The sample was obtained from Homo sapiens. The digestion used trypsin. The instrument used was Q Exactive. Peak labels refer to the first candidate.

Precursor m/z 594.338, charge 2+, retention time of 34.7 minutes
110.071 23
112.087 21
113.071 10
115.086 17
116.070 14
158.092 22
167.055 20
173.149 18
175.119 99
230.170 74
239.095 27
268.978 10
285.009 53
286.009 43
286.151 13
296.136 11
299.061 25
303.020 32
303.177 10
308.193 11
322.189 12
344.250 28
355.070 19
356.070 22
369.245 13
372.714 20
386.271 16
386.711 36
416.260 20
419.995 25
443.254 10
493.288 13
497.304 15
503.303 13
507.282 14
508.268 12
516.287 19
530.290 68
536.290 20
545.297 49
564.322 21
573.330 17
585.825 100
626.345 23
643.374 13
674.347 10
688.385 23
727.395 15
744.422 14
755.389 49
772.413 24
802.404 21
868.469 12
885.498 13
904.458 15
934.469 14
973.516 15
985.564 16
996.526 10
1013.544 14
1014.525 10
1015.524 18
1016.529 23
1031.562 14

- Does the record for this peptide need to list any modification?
  Yes; a TMT 6/10/11-plex tag on the N-terminus.

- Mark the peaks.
  m/z 112.087: imm. R-NH3
m/z 158.092: y1-NH3
m/z 175.119: y1
m/z 230.170: whole tag
m/z 286.151: y2-NH3
m/z 303.177: y2
m/z 386.271: b1
m/z 386.711: b4++
m/z 416.260: y3
m/z 443.254: b5++
m/z 497.304: b2-NH3
m/z 507.282: b6++
m/z 585.825: parent-NH3++
m/z 626.345: b3-NH3
m/z 643.374: b3
m/z 674.347: y5
m/z 744.422: a4
m/z 755.389: b4-NH3
m/z 772.413: b4
m/z 802.404: y6
m/z 868.469: b5-NH3
m/z 885.498: b5
m/z 996.526: b6-NH3

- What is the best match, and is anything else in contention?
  {"(+229.16)-RQEELQR": 0.99}

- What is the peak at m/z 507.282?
  Assignment for m/z 507.282: b6++, i.e. the first 6 residues (RQEELQ), charge 2+.

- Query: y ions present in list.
  y1, y2, y3, y5 and y6.

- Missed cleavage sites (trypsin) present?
  Uncut after R1; total 1.